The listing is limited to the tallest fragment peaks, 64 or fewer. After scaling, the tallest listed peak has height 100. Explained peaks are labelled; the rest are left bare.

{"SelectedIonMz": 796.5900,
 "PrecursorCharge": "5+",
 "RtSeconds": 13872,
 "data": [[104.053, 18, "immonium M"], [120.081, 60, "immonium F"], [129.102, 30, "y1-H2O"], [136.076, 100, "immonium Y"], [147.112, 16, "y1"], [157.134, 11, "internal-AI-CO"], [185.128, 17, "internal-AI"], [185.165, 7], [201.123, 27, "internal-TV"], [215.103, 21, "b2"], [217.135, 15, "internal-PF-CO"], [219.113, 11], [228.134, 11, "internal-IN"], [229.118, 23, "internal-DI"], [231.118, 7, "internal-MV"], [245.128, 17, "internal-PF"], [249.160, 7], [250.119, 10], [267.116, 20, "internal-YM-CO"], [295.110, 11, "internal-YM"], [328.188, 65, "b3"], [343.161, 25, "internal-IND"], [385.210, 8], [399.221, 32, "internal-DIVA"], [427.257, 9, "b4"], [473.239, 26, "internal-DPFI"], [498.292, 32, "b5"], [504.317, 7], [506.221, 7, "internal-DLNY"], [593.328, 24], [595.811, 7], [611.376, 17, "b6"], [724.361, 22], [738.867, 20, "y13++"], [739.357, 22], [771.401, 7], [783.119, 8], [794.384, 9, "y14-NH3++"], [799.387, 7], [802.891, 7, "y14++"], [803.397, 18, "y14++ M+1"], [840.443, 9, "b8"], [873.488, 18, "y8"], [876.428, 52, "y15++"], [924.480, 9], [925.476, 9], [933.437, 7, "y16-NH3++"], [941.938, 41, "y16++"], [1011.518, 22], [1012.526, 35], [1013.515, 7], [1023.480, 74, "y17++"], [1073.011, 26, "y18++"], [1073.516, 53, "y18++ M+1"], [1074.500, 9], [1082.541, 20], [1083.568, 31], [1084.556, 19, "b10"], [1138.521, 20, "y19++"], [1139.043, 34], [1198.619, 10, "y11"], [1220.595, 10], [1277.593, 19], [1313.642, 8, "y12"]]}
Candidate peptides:
1) VDIVAINDPFIDLNYMVYMFQYDSTHGKFHGTVK at M+1	0.55
2) VDIVAINDPFIDLN(+0.98)YMVYMFQYDSTHGKFHGTVK	0.35
Deamidation and a 13C precursor both add about 1 Da.

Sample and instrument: The analysed material came from Homo sapiens. Recorded for this sample: material: peripheral blood mononuclear cells; treatment: inflammatory stimulation plus dexamethasone; extract: nuclear proteins; method: Q Exactive LC-MS/MS. Digestion enzyme: trypsin. Precursors were fragmented using HCD.